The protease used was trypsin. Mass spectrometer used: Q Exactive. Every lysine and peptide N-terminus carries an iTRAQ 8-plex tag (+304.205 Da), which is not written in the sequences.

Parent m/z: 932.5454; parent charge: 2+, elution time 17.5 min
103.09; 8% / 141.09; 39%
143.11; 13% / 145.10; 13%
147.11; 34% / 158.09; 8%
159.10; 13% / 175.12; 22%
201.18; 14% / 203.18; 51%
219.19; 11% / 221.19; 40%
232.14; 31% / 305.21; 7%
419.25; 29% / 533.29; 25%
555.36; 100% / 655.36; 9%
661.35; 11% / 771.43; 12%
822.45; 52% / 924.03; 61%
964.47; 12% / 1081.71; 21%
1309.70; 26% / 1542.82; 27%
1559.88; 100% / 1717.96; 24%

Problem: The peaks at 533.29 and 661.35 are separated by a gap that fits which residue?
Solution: The gap is 128.06, which matches glutamine (Q), residue mass 128.06.

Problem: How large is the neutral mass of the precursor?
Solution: Evaluating 2 × (m/z − 1.00728) gives 1863.076 Da.

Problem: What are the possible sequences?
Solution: NNQKSEPLIGR (high, 99%)

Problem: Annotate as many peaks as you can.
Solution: y1-NH3 = 158.09 | y1 = 175.12 | y2 = 232.14 | intact tag = 305.21 | b1 = 419.25 | b2 = 533.29 | y5 = 555.36 | b6++ = 655.36 | b3 = 661.35 | y7 = 771.43 | parent-NH3++ = 924.03 | b6 = 1309.70

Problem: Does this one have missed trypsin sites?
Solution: The count is 1, after K4.

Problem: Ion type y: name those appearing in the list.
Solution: y1, y2, y5 and y7.

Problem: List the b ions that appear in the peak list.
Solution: b1, b2, b3 and b6.

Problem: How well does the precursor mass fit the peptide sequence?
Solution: Using the theoretical m/z of 932.5467, one obtains an error of -1.4 ppm.